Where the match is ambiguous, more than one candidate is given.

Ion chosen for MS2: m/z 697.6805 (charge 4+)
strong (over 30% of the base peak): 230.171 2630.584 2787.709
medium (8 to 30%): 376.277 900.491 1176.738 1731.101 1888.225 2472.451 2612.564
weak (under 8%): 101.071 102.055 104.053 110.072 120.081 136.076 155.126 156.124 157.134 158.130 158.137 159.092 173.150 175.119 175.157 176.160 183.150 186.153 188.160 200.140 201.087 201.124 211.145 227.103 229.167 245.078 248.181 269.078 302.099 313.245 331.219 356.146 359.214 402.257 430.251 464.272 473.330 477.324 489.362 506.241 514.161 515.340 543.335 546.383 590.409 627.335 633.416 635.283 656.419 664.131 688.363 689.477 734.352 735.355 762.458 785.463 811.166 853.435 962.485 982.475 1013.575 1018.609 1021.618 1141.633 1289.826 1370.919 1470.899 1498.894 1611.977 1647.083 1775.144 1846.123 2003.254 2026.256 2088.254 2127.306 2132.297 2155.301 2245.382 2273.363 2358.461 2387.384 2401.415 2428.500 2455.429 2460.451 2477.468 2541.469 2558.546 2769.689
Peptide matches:
- (+229.16)-EAILEDLQK(+229.16)IGK(+229.16)ESGLK(+229.16): 99%
Mods: a TMT 6/10/11-plex tag on the N-terminus, a TMT 6/10/11-plex tag on K9, a TMT 6/10/11-plex tag on K12 and a TMT 6/10/11-plex tag on K17; Monoisotopic mass: 2786.6929 Da; Share of listed intensity explained: 52%; Cleavages seen: 15 of 16; Protein match: Long-chain-fatty-acid--CoA ligase 5 (ACSL5, Q9ULC5); Residues: 617-633; Protein's organism: Homo sapiens; Observed mass: 2786.693 Da
Fragment annotation: 101.071 is Q immonium; 102.055 is E immonium; 230.171 is whole tag; 331.219 is a1; 359.214 is b1; 376.277 is y1; 402.257 is a2; 430.251 is b2; 489.362 is y2; 515.340 is a3; 543.335 is b3; 546.383 is y3; 633.416 is y4; 656.419 is b4; 762.458 is y5; 785.463 is b5; 900.491 is b6; 1013.575 is b7; 1141.633 is b8; 1176.738 is y7; 1289.826 is y8; 1470.899 is a9; 1498.894 is b9; 1611.977 is b10; 1647.083 is y9; 1775.144 is y10; 1888.225 is y11; 2003.254 is y12; 2026.256 is b12; 2127.306 is a13; 2132.297 is y13; 2155.301 is b13; 2245.382 is y14; 2358.461 is y15; 2787.709 is precursor

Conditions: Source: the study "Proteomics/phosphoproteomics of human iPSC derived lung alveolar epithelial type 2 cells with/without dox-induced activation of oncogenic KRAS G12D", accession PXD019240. Sample origin: Homo sapiens. Sample details: strain: iPSC line with NKX2-1 GFP and SFTPC tdTomato reporters; material: iPSC-derived alveolar epithelial type 2 cells; genotype: doxycycline-inducible KRAS G12D in AAVS1; extract: whole proteome; tmt mix: doxycycline vs vehicle. Proteolysis was carried out with trypsin. These spectra were measured on Q Exactive HF-X. Multiply charged fragments may be listed at their singly charged m/z, since the data were charge-deconvoluted.